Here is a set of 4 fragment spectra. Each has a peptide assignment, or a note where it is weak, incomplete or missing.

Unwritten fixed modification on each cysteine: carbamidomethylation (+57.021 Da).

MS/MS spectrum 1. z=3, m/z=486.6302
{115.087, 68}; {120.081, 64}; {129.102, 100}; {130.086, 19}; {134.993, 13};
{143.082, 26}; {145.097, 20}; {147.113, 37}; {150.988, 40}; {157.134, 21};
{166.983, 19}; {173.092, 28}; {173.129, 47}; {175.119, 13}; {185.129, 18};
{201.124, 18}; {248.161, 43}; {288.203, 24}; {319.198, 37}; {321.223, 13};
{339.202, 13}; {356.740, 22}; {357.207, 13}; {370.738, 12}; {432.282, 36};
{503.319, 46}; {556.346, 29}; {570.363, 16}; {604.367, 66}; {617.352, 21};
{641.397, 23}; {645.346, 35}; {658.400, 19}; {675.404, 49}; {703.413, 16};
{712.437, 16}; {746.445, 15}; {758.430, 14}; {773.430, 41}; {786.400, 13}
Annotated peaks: y1 +K (147.113) | y2 +T (248.161) | y3 +A (319.198) | y4 +L (432.282) | y5 +A (503.319) | y6 +T (604.367) | y7 +A (675.404) | y8 +A (746.445) | y13++ (658.400) | b1 +(+43.01)-V (143.082) | b5 (641.397) | b6 +A (712.437) | y1-H2O (129.102) | y1-NH3 (130.086) | a1 (115.087) | int. AT-CO (145.097) | int. AL-CO (157.134) | int. AT (173.092) | int. AL (185.129)
Best candidate: (+43.01)-VKKLEAAATALATK
Match confidence: 70%
Lower-ranked matches: VK(+43.01)KLEAAATALATK - 10%; VKK(+43.01)LEAAATALATK - 5%
These differ only in where the modification sits.

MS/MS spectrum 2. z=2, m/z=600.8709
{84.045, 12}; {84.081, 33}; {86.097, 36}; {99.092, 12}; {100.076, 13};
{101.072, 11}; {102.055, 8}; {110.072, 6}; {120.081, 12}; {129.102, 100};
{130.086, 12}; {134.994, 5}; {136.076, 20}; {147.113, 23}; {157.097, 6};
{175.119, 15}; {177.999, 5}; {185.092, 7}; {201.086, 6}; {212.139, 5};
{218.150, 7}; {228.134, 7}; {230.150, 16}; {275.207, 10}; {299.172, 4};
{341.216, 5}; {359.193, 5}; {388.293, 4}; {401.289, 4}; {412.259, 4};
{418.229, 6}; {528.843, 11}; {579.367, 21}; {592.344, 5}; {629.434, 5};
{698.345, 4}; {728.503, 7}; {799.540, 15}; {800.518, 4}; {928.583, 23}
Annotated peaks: y1 +K (147.113) | y2 +K (275.207) | y3 +L (388.293) | y5 +QL (629.434) | y6 +V (728.503) | y7 +A (799.540) | y8 +E (928.583) | y9++ +K (528.843) | y1-H2O (129.102) | y1-NH3 (130.086) | int. AVQ (299.172) | int. VQL (341.216) | int. AVQL (412.259) | immonium E-H2O (84.045) | immonium K-NH3 (84.081) | immonium L/I (86.097) | immonium Q (101.072) | immonium E (102.055)
Best candidate: (+43.01)-TKEAVQLLKK
Match confidence: 90%
Explained intensity: 63%

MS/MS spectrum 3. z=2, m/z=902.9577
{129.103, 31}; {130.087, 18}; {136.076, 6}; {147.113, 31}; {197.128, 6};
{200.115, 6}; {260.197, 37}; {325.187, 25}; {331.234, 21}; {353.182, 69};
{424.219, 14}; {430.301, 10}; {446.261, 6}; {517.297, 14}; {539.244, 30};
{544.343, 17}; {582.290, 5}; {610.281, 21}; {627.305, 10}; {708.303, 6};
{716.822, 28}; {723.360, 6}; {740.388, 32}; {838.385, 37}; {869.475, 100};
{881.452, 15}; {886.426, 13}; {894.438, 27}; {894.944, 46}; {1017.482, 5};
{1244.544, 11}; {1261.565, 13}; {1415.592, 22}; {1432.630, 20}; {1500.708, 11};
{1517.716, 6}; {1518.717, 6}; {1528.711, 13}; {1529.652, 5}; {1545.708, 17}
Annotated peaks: y1 +K (147.113) | y2 +I (260.197) | y4 +GI (430.301) | y5 +N (544.343) | b1 +(+43.01)-R (200.115) | b5 (627.305) | b6 +I (740.388) | b10 (1261.565) | b12 +NG (1432.630) | b12++ (716.822) | b13 +I (1545.708) | y1-H2O (129.103) | y1-NH3 (130.087) | b5-NH3 (610.281) | b6-NH3 (723.360) | b7-NH3 (886.426) | b10-NH3 (1244.544) | b12-NH3 (1415.592) | b12-NH3++ (708.303) | a13 (1517.716) | precursor-NH3++ (894.438) | immonium Y (136.076) | precursor-NH3++ iso1 (894.944) | a13 iso1 (1518.717)
Best candidate: (+43.01)-RGPCIIYNEDNGIIK
Match confidence: 85%
Explained intensity: 54%

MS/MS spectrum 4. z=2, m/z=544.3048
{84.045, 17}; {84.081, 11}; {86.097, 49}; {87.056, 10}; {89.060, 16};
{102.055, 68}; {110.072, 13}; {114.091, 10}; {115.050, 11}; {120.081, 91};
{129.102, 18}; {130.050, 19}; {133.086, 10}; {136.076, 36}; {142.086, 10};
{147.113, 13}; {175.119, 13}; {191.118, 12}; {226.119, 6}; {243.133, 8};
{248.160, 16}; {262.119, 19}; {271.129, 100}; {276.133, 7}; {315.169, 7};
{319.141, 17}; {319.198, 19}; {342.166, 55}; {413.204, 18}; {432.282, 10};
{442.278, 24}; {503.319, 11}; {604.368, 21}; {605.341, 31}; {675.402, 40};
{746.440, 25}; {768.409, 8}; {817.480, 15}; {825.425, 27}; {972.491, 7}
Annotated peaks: y1 +K (147.113) | y2 +T (248.160) | y3 +A (319.198) | y4 +L (432.282) | y5 +A (503.319) | y6 +T (604.368) | y7 +A (675.402) | y8 +A (746.440) | y9 +A (817.480) | b1 +(+27.99)-L (142.086) | b2 +E (271.129) | b3 +A (342.166) | b4 +A (413.204) | y1-H2O (129.102) | a1 (114.091) | a2 (243.133) | int. AAAT (315.169) | immonium E-H2O (84.045) | immonium K-NH3 (84.081) | immonium L/I (86.097) | immonium E (102.055)
Best candidate: (+27.99)-LEAAATALATK
Match confidence: 90%
Explained intensity: 59%

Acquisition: Species: Mus musculus. The peptides result from digestion with trypsin. Recorded with HCD fragmentation (instrument: Q Exactive).